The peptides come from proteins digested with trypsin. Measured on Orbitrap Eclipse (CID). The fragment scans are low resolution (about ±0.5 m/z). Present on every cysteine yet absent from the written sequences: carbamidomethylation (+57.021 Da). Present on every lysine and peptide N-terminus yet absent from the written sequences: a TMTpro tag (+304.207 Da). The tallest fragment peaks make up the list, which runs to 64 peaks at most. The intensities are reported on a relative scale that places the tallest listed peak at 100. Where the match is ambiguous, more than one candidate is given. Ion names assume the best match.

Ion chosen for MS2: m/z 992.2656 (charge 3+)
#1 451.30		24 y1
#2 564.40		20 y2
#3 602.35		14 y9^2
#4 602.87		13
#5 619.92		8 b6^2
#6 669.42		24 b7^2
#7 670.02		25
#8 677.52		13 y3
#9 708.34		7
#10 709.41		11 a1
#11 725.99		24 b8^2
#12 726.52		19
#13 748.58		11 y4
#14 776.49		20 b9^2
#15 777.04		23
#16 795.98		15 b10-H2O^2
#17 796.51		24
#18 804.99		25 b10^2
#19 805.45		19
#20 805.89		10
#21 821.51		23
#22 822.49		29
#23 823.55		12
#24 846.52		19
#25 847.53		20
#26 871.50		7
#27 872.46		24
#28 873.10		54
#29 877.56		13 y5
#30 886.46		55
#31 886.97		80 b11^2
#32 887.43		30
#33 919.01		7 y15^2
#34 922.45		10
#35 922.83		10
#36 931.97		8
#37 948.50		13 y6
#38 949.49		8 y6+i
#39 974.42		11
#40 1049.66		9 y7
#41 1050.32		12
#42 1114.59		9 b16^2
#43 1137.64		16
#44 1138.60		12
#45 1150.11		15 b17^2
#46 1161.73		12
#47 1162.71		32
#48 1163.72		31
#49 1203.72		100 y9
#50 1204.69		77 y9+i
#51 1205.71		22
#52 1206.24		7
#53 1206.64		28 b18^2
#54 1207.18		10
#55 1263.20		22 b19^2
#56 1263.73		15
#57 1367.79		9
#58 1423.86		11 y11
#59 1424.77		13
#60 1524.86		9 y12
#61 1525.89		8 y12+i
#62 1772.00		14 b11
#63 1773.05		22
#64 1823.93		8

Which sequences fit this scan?
1) KFPASVVLTGYPGTAEALIK (0.99)

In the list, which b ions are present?
b6, b7, b8, b9, b10, b11, b16, b17, b18 and b19.

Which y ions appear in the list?
y1, y2, y3, y4, y5, y6, y7, y9, y11, y12 and y15.

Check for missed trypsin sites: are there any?
Yes; the enzyme missed 1, after K1.

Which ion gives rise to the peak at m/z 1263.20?
The peak at m/z 1263.20 is assigned to b19^2, which represents the first 19 residues (KFPASVVLTGYPGTAEALI), charge 2+.